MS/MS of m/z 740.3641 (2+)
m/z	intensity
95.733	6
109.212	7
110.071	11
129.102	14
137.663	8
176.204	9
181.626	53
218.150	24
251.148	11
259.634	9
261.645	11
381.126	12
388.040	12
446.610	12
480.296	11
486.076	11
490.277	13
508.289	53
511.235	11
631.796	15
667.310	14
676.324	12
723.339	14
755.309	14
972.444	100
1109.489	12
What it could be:
* KELHPEFHEDAK [fairly high, 90%]
Modifications: none
Mass error: -1.2 ppm
Share of listed intensity explained: 58%
Cleavages seen: 5 of 11
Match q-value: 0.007
Taxon: Arabidopsis thaliana
Neutral mass: 1478.714 Da
Order not fixed by the main ion series: E2-L3, P5-D10
Peaks accounted for: imm H = 110.071, y(1)-H2O+ = 129.102, y(2)+ = 218.150, a(4)+ = 480.296, b(4)-H2O+ = 490.277, b(4)+ = 508.289, b(10)++ = 631.796, b(11)++ = 667.310, y(11)++ = 676.324, y(8)+ = 972.444, y(9)+ = 1109.489

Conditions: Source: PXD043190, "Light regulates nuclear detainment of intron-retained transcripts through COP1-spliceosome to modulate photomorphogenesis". The sample material stems from Arabidopsis thaliana. Sample conditions: genotype: DCS2 overexpression (YFP tag); treatment: immunoprecipitation bait DCS2 (YFP tag). The sample was digested using trypsin. Fragmentation by HCD; spectra measured on Orbitrap Fusion.